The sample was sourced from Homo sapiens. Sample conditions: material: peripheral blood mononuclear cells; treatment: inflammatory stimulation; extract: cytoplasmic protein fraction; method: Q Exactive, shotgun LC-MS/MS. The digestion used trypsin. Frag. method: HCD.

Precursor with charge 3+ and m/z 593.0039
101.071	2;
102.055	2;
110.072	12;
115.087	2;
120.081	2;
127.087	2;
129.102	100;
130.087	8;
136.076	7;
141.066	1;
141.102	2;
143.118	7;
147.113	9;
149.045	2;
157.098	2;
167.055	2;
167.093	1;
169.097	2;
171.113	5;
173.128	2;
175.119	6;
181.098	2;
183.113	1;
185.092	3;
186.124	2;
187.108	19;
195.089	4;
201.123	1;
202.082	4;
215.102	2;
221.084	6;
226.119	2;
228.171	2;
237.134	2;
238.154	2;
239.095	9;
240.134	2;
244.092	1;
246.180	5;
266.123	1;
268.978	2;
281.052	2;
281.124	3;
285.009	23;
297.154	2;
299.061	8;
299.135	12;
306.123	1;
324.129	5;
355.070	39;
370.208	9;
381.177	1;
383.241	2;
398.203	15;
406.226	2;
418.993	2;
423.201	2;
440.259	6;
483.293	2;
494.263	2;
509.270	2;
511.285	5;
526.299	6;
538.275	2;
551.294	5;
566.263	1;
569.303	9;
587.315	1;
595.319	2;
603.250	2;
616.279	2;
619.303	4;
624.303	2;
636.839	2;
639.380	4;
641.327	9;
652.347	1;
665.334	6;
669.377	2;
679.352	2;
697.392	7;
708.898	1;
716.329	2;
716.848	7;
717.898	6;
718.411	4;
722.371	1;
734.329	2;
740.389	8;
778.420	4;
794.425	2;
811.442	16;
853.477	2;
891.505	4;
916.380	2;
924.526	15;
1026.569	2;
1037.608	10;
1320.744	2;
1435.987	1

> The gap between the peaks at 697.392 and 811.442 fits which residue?
The observed gap, 114.050, agrees with the residue mass of asparagine (N), 114.043.

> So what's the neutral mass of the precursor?
Using (m/z − 1.00728) × 3, the mass is 1775.990 Da.

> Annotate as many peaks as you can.
102.055 immonium E | 110.072 immonium H | 129.102 y1-H2O | 130.087 y1-NH3 | 147.113 y1 | 187.108 a2 | 215.102 b2 | 228.171 y2-H2O | 246.180 y2 | 281.124 int. PSN-H2O | 299.135 int. PSN | 324.129 int. EGH | 383.241 y3 | 398.203 int. PSNV | 406.226 y7(2+) | 423.201 int. EGHV | 509.270 b5-H2O | 511.285 int. PSNVL | 551.294 y5-H2O | 569.303 y5 | 624.303 b6-NH3 | 641.327 b6 | 669.377 b12(2+) | 697.392 y6 | 708.898 y13-H2O(2+) | 717.898 y13(2+) | 722.371 b7-H2O | 740.389 b7 | 794.425 y7-NH3 | 811.442 y7 | 853.477 b8 | 924.526 y8 | 1037.608 y9 | 1320.744 y12-NH3

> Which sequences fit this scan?
#1 DVKPSNVLINKEGHVK, 0.99

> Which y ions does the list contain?
y1, y2, y3, y5, y6, y7, y8, y9 and y13.

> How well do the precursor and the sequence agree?
Computed m/z 593.0037, giving +0.3 ppm error.